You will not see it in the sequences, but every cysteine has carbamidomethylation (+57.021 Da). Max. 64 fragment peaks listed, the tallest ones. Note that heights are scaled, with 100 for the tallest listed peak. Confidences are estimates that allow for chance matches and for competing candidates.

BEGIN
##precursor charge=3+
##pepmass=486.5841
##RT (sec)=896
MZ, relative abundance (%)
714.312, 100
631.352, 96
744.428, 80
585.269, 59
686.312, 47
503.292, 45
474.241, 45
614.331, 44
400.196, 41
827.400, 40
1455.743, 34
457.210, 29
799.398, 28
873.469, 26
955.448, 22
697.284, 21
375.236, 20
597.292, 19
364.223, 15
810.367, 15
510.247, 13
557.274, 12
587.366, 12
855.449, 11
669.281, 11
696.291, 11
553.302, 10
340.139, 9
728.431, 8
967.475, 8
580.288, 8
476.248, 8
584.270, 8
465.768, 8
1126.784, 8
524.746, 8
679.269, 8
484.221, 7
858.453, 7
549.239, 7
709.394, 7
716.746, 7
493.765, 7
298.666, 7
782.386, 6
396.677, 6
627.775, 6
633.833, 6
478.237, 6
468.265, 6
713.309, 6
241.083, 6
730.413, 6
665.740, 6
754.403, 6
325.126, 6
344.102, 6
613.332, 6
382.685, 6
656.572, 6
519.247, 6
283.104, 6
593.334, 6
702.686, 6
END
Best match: RGADGQELQQTVR (99%)
Modifications: none | Chemical formula: C58H100N22O22 | Monoisotopic mass: 1456.7383 Da | Error: -5.3 ppm | Bonds covered: 7 of 12 | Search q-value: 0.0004 | Measured neutral mass: 1456.730 Da | Order taken from the database: R1-D4, T11-R13
Interpreted peaks: 375.236 (y3), 400.196 (b4), 457.210 (b5), 478.237 (b9^2), 503.292 (y4), 557.274 (a6), 584.270 (b11-NH3^2), 585.269 (b6), 613.332 (y5-H2O), 614.331 (y5-NH3), 631.352 (y5), 697.284 (b7-NH3), 714.312 (b7), 744.428 (y6), 799.398 (a8), 810.367 (b8-NH3), 827.400 (b8), 873.469 (y7), 955.448 (b9)

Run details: The peptides come from proteins digested with trypsin. These spectra were measured on timsTOF Pro.